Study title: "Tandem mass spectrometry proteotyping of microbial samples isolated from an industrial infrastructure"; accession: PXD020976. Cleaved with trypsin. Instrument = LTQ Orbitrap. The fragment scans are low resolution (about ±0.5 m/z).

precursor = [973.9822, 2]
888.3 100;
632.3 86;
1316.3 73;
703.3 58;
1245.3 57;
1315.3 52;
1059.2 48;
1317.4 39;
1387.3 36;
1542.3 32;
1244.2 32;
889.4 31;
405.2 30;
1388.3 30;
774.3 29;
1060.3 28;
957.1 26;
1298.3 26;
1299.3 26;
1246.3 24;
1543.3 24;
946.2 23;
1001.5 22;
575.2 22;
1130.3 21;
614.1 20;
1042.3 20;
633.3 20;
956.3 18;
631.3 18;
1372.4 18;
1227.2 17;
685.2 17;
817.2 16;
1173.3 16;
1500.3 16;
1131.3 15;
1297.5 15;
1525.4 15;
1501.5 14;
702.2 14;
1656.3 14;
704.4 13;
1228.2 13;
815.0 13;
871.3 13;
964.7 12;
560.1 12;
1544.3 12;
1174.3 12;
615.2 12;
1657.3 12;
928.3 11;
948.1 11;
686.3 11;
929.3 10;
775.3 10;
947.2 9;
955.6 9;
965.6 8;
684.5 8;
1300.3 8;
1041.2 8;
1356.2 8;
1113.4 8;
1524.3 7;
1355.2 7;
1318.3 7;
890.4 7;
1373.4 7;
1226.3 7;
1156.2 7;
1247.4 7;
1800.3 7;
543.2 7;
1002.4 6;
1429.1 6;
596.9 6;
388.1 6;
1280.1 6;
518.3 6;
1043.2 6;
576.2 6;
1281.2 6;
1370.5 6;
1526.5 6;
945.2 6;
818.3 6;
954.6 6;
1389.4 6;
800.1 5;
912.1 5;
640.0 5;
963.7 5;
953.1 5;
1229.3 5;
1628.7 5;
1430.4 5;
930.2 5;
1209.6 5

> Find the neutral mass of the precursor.
In daltons, 1945.950, from (m/z − 1.00728) × 2.

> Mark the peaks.
y4 405.2, y5 +I 518.3, y6 +G 575.2, y7 +G 632.3, y8 +A 703.3, y9 +A 774.3, y10 +N 888.3, y11 +I 1001.5, y12 +E 1130.3, y13 +D 1245.3, y14 +A 1316.3, y15 +A 1387.3, y16 +L 1500.3, y17^2 +Q 815.0, b5 560.1, b7 +AA 702.2, b8 +D 817.2, b9 +E 946.2, b10 +I 1059.2, b11 +N 1173.3, b12 +A 1244.2, b13 +A 1315.3, b14 +G 1372.4, b16 +GI 1542.3, y10-NH3 871.3, y12-NH3 1113.4, y15-NH3 1370.5, b5-NH3 543.2, b8-NH3 800.1, b9-H2O 928.3, b10-H2O 1041.2, b10-NH3 1042.3, b11-NH3 1156.2, b12-H2O 1226.3, b13-H2O 1297.5, b16-NH3 1525.4, b6-NH3 or y7-H2O 614.1, b12-NH3 or y13-H2O 1227.2, b13-NH3 or y14-H2O 1298.3, p-H2O^2 964.7, y6 isotope 576.2, y7 isotope 633.3, y8 isotope 704.4, y9 isotope 775.3, b8 isotope 818.3, y10 isotope 889.4, b9 isotope 947.2, y11 isotope 1002.4, b10-NH3 isotope 1043.2, b10 isotope 1060.3, y12 isotope 1131.3, b11 isotope 1174.3, y13 isotope 1246.3, y14 isotope 1317.4, b14 isotope 1373.4, y15 isotope 1388.3, y16 isotope 1501.5, b16-NH3 isotope 1526.5, b16 isotope 1543.3

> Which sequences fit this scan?
- NGFQLAADEINAAGGINGSK 0.99

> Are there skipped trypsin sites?
Missed sites: 0.

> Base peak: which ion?
Ion: y10. m/z: 888.3. Corresponds to the last 10 residues (NAAGGINGSK), charge 1+.